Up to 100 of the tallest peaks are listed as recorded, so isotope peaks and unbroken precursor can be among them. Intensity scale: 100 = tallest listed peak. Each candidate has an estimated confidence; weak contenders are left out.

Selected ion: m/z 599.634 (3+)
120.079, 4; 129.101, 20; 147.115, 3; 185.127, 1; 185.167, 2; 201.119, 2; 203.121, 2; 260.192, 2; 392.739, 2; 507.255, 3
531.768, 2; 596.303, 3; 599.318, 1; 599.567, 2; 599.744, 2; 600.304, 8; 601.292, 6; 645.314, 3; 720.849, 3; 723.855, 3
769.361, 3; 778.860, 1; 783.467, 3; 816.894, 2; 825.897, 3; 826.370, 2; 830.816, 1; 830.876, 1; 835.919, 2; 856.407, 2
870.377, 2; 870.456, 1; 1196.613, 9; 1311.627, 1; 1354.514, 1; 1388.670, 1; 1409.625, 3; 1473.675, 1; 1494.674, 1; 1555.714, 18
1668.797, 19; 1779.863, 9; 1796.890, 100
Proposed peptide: KIDEDSADRIFSC(cam)IK
Match probability: 0.99
Modified residues: carbamidomethylation on C13
Formula: C76H125N21O27S
Calculated monoisotopic mass: 1795.8774 Da
Explained intensity: 70%
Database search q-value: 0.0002
Marked peaks: 147.115 y1, 260.192 y2, 507.255 y4, 1196.613 y10, 1311.627 y11, 720.849 y12²⁺, 1555.714 y13, 1668.797 y14, 601.292 b5, 769.361 b13²⁺, 825.897 b14²⁺, 826.370 y14-NH3²⁺, 816.894 b14-H2O²⁺, 1796.890 precursor, 120.079 F immonium

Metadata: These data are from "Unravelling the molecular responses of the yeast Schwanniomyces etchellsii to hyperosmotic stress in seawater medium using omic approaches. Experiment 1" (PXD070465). Recorded for this sample: organism: Schwanniomyces etchellsii; strain: CECT 11406; material: yeast cells. The proteins underwent trypsin digestion. Note that the instrument was TripleTOF 6600+.